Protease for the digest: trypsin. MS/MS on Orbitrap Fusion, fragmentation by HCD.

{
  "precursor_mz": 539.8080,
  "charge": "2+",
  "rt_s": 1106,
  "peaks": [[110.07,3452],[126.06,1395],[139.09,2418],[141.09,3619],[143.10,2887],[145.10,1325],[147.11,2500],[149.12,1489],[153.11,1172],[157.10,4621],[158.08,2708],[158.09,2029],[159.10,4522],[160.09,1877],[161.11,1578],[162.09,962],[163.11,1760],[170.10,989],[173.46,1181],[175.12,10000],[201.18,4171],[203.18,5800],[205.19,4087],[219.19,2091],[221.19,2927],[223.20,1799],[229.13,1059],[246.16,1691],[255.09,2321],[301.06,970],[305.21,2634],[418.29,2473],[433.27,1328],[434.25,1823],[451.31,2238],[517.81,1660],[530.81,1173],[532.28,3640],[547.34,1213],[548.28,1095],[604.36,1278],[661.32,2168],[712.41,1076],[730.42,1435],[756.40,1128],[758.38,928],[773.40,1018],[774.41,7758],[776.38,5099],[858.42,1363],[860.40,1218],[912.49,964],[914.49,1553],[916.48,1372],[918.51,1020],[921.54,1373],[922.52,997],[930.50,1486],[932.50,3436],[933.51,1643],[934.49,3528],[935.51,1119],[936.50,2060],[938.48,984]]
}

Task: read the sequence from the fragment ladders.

The neutral mass of the precursor (m/z 539.8080, 2+) is 1077.601 Da.

Reading from the C-terminal end, the y series starts at water plus a proton (19.018):
y1 175.12: +156.10 = R
y2 246.16: +71.04 = A
y 532.28: +286.12 = residues not identified by this step
y 661.32: +129.04 = E
Remainder from the last y ion to MH+: 417.29 = L/I with the terminal +304.21

With a proton (1.007) as the starting point, the b ladder from the N-terminus reads:
b1 418.29: +417.28 = L/I with the terminal +304.21
b2 547.34: +129.05 = E
b3 604.36: +57.02 = G

From b 604.36, y 246.16 and the neutral mass: 229.10 = possibly Q + T (order not shown)

These singly charged ions give only part of the sequence: (itraq8)-LEG[229.10]AR. Any L could be I.

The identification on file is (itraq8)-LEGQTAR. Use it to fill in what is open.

229.10 = QT (calculated 229.106)
The whole peptide comes to 1077.609 Da, against 1077.601 measured.

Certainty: 95%
Marked peaks: 175.12 y1 | 246.16 y2 | 532.28 y5 | 661.32 y6 | 418.29 b1 | 547.34 b2 | 604.36 b3 | 158.09 y1-NH3 | 229.13 y2-NH3 | 530.81 precursor-H2O²⁺